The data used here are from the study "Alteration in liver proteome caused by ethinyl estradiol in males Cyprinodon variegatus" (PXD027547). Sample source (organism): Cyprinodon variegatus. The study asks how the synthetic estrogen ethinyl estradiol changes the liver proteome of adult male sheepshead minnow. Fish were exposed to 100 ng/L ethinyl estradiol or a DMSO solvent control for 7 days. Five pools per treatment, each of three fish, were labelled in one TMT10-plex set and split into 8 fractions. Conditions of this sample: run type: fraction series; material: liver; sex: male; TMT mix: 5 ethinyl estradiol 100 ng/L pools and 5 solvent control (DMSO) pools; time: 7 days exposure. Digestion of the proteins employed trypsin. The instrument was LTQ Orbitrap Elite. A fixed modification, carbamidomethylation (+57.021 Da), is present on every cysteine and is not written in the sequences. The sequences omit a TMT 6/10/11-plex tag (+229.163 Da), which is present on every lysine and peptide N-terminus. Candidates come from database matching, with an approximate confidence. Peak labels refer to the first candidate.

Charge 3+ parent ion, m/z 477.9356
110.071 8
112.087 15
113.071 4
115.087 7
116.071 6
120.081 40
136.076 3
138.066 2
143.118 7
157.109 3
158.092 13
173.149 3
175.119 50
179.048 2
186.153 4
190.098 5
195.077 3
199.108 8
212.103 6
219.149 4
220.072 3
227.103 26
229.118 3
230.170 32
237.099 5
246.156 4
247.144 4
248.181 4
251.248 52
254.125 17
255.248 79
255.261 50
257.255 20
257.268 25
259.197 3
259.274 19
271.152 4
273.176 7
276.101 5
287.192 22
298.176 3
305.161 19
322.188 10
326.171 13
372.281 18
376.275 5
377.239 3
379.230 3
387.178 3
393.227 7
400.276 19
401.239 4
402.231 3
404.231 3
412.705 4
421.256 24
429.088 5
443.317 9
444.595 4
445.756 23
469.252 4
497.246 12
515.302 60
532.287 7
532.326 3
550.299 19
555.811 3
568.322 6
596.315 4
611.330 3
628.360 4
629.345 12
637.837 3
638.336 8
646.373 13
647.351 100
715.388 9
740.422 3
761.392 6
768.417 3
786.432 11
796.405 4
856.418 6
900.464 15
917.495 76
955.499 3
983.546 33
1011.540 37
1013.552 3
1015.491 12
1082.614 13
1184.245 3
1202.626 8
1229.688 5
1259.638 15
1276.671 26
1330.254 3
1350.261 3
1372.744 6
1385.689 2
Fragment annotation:
mz,ion
175.119,y1+ +R
322.188,y2+ +F
421.256,y3+ +V
550.299,y4+ +E
647.351,y5+ +P
402.231,y6++ +R
917.495,y7+ +N
287.192,b1+ +G
400.276,b2+ +L
515.302,b3+ +D
629.345,b4+ +N
393.227,b5++ +R
1011.540,b7+ +PE
555.811,b8++ +V
157.109,y1-H2O+
158.092,y1-NH3+
305.161,y2-NH3+
404.231,y3-NH3+
532.287,y4-H2O+
786.432,y6-NH3+
900.464,y7-NH3+
1015.491,y8-NH3+
611.330,b4-H2O+
768.417,b5-NH3+
259.197,a1+
372.281,a2+
983.546,a7+
199.108,internal-PE-CO
219.149,internal-VF-CO
227.103,internal-PE
229.118,internal-LD
247.144,internal-VF
271.152,internal-NR
326.171,internal-PEV
497.246,internal-NRPE
112.087,imm(R-NH3)
120.081,imm(F)
230.170,intact tag
Assignment: GLDNRPEVFR 0.99
Mods: only the fixed ones
Matched intensity: 56%
Bond coverage: 9 of 9
Observed mass: 1430.785 Da
Stretches of unproven order: none